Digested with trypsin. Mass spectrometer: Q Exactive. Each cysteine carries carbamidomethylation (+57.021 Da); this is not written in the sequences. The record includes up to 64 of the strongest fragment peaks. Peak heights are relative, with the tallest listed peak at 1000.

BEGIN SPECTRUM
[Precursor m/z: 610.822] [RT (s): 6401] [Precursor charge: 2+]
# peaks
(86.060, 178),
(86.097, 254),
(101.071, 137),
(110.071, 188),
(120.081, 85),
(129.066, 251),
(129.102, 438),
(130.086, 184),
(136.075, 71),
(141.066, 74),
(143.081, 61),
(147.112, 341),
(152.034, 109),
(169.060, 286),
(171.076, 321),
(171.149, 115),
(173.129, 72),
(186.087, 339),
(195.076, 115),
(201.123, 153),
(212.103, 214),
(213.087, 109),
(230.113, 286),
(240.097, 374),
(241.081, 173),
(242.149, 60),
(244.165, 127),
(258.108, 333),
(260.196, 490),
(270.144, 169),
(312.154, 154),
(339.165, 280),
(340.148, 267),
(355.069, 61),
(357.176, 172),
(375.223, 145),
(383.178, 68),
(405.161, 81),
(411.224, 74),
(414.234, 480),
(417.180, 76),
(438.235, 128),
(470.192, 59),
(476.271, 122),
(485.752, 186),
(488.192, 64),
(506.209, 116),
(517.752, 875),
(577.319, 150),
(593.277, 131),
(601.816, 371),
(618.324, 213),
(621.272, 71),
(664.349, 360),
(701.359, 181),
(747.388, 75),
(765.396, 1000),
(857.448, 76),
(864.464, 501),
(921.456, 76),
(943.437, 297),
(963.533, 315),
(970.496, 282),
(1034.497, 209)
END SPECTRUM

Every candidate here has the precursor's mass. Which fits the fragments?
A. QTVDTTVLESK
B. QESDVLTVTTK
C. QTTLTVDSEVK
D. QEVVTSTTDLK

D, i.e. QEVVTSTTDLK. Series b and y, matched ions: 3 for A, 3 for B, 3 for C and 11 for D.

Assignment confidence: 99%
Peak labels: y7 = 765.40 | y8 = 864.46 | y2 = 260.20 | y1-H2O = 129.10 | b2-H2O = 240.10 | parent-H2O 2+ = 601.82 | y6 = 664.35 | y1 = 147.11 | b2 = 258.11 | y9 = 963.53 | b9-H2O = 943.44 | a2 = 230.11 | b3-H2O = 339.17 | b3-NH3 = 340.15 | immonium L/I = 86.10 | y1-NH3 = 130.09 | b2-NH3 = 241.08 | b3 = 357.18 | int VT = 201.12 | y5 = 577.32 | y3 = 375.22 | a1 = 101.07 | b4-H2O = 438.24 | y4 = 476.27 | int STTD = 405.16 | y7-H2O = 747.39 | int VT-CO = 173.13